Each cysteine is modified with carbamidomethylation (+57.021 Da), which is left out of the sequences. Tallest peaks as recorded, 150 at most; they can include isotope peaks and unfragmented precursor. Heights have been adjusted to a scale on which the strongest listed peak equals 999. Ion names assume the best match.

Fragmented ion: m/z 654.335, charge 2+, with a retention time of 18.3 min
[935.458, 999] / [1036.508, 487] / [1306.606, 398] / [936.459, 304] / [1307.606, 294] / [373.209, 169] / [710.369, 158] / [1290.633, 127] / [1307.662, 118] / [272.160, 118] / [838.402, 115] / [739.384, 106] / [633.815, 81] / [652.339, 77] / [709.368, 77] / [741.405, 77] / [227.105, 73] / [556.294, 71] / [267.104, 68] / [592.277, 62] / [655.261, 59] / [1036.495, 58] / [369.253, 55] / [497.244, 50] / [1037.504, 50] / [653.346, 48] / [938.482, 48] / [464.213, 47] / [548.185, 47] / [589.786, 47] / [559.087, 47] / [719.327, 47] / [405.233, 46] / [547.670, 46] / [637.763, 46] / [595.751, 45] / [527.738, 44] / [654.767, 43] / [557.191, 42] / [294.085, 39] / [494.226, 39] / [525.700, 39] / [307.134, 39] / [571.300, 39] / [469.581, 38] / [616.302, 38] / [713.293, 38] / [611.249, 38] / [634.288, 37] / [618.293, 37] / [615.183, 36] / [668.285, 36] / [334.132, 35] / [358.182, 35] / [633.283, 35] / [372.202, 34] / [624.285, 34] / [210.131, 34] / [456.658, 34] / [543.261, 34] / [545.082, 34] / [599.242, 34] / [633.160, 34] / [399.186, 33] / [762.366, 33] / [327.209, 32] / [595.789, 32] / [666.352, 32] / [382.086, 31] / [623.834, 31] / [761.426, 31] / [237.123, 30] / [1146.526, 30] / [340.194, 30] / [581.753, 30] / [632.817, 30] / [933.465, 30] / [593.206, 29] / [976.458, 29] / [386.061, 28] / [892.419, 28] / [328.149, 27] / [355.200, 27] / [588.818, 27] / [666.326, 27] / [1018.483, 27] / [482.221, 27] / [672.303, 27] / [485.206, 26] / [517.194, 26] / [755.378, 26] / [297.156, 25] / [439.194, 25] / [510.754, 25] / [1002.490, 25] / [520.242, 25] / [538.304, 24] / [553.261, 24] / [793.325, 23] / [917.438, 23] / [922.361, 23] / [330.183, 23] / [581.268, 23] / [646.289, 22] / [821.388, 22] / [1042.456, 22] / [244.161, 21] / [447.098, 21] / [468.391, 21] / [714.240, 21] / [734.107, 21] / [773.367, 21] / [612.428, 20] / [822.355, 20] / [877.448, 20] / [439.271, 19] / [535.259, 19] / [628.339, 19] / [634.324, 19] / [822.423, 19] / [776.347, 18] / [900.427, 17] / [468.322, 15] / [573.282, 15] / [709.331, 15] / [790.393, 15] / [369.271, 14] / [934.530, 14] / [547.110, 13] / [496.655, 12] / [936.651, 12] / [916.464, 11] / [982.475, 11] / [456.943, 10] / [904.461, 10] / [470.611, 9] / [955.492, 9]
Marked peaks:
- 652.339: y6
- 709.368: y7 +G
- 838.402: y8 +E
- 935.458: y9 +P
- 1036.508: y10 +T
- 272.160: b3 +SAL
- 373.209: b4 +T
- 634.324: y6-H2O
- 821.388: y8-NH3
- 917.438: y9-H2O
- 1018.483: y10-H2O
- 355.200: b4-H2O
- 1307.662: precursor
- 328.149: TPE internal
- 653.346: y6 M+1
- 936.459: y9 M+1
- 1037.504: y10 M+1
First choice: SALTPEGPAEHAK (90%)
PTMs: none; Chemical formula: C56H90N16O20; Calculated monoisotopic mass: 1306.6517 Da; Matched intensity: 36%; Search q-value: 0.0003; Organism: Caulobacter vibrioides

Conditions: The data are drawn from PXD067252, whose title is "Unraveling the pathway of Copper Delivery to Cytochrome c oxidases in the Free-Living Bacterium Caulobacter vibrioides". Sample species: Caulobacter vibrioides NA1000. Sample conditions: strain: NA1000; material: whole cells. Digestion protease: trypsin. Instrument = timsTOF Pro.